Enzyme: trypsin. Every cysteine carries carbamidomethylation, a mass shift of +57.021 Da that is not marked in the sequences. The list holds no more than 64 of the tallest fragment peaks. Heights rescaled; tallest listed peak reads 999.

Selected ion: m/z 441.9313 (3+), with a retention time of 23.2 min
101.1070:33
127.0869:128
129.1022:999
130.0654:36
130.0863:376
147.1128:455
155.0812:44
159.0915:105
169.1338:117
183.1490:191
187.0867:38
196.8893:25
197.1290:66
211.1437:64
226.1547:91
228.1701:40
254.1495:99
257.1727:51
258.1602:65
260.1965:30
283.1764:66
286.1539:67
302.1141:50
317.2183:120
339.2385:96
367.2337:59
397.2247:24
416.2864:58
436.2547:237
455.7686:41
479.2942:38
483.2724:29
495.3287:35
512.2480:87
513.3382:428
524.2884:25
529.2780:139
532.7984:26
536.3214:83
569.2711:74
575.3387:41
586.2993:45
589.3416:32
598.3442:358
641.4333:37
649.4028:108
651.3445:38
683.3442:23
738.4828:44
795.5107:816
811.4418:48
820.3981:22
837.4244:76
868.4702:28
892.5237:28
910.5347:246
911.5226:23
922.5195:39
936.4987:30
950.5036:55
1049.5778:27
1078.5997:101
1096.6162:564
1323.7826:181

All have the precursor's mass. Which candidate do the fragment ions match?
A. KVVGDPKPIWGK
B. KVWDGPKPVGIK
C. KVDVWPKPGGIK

It is B, KVWDGPKPVGIK.

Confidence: 99%
Assigned peaks: {"y1-H2O": 129.1022, "y8": 795.5107, "y10": 1096.6162, "y1": 147.1128, "y5": 513.3382, "y1-NH3": 130.0863, "y11++": 598.3442, "y9": 910.5347, "p-NH3+++": 436.2547, "p": 1323.7826, "b4": 529.2780, "GP-CO internal": 127.0869, "y3": 317.2183, "PV-CO internal": 169.1338, "Imm-W": 159.0915, "y10-H2O": 1078.5997, "PVG internal": 254.1495, "PK internal": 226.1547, "b4-NH3": 512.2480, "b5-NH3": 569.2711, "VW internal": 286.1539, "GPK internal": 283.1764, "PV internal": 197.1290, "VW-CO internal": 258.1602, "b2-NH3": 211.1437, "PVGI internal": 367.2337, "y4": 416.2864, "y5++": 257.1727, "WD internal": 302.1141, "b7": 811.4418, "b5": 586.2993, "GP internal": 155.0812, "y7": 738.4828, "y9++": 455.7686, "b2": 228.1701, "PKPVG internal": 479.2942, "y6": 641.4333, "a1": 101.1070, "b11++": 589.3416, "y2": 260.1965, "y9-H2O": 892.5237, "b10++": 532.7984, "b10-NH3++": 524.2884, "b3-NH3": 397.2247, "b6": 683.3442}